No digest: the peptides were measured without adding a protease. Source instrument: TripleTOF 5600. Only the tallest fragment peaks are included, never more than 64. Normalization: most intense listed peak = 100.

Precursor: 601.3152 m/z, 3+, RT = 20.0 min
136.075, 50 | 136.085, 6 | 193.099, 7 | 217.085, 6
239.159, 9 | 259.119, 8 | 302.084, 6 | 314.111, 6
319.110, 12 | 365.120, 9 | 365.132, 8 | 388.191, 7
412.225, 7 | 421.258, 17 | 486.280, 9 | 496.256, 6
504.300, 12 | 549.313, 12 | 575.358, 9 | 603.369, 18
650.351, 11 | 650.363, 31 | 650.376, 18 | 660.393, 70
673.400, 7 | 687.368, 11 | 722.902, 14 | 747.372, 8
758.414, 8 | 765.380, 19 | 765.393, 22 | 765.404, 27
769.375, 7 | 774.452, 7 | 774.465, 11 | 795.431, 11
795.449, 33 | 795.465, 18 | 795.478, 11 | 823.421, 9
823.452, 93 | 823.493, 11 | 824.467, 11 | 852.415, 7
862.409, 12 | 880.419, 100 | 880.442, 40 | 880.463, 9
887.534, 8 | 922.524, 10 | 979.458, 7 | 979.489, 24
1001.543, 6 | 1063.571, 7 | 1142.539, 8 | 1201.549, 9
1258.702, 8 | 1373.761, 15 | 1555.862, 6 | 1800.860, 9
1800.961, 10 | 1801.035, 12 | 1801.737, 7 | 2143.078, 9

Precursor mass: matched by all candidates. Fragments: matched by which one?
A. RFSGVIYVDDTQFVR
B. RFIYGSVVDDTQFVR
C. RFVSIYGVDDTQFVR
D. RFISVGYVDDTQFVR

D - RFISVGYVDDTQFVR.

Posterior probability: 0.99
Annotation: Y immonium 136.075 | internal DT 217.085 | b7(2+) 412.225 | y3 421.258 | b4-18 486.280 | b4 504.300 | y4 549.313 | b5 603.369 | y5 650.363 | b6 660.393 | y6-18 747.372 | y6 765.393 | a7 795.449 | y14(2+) 823.421 | b7 823.452 | b7 iso1 824.467 | y7-18 862.409 | y7 880.419 | b8 922.524 | y8 979.489 | y9 1142.539